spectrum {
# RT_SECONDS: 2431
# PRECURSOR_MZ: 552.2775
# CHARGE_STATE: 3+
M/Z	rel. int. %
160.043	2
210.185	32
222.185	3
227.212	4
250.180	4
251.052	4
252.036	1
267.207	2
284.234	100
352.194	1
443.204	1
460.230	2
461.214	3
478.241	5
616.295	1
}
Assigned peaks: 616.295 -> y6
Best candidate: VDIEAPDVSIEGPEGK - 0.60
Measured neutral mass: 1653.811 Da

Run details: The sample was prepared from Mus musculus. Proteolysis: trypsin. Note that the data were acquired on Orbitrap Eclipse with HCD fragmentation.